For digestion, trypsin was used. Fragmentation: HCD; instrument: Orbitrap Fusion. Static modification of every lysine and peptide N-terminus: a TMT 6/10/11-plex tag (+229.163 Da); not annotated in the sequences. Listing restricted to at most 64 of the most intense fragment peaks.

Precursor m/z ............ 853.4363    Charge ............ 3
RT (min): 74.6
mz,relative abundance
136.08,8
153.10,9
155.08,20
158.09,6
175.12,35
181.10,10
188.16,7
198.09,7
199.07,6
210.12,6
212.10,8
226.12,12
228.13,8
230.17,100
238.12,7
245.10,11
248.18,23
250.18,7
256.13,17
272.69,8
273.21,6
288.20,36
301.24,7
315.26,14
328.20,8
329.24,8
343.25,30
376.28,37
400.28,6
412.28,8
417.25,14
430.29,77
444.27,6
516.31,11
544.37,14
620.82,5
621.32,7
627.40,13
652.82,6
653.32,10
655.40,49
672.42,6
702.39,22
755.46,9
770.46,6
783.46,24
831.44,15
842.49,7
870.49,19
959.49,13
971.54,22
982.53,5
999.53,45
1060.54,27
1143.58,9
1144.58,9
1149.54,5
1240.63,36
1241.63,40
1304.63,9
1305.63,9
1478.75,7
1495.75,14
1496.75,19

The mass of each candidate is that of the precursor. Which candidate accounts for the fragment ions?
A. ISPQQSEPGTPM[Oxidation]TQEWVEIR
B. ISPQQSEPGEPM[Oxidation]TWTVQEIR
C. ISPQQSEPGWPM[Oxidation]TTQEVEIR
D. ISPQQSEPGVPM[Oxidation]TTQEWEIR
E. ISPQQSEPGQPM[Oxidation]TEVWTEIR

The peptide is ISPQQSEPGTPM[Oxidation]TQEWVEIR (A). Match counts for b and y ions: 16 for A, 9 for B, 10 for C, 10 for D and 9 for E.

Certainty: good
Fragment assignments:
ion	m/z
int(PG)	155.08
y1-NH3+	158.09
y1+	175.12
int(PQ)	226.12
tag ion	230.17
int(PGT-H2O)	238.12
int(PM[Oxidation])	245.10
int(PGT)	256.13
y2+	288.20
a1+	315.26
b1+	343.25
b2-H2O+	412.28
y3+	417.25
b2+	430.29
y4+	516.31
y10-CH4SO++	620.82
y10-CH4SO++ isotope	621.32
a4+	627.40
y10++	652.82
b4+	655.40
y5+	702.39
a5+	755.46
b5+	783.46
y6+	831.44
a6+	842.49
b6+	870.49
y7+	959.49
a7+	971.54
b7+	999.53
y8+	1060.54
y9-CH4SO+	1143.58
y9-CH4SO+ isotope	1144.58
y10-CH4SO+	1240.63
y10-CH4SO+ isotope	1241.63
y10+	1304.63
y10+ isotope	1305.63
y13-CH4SO+	1495.75
y13-CH4SO+ isotope	1496.75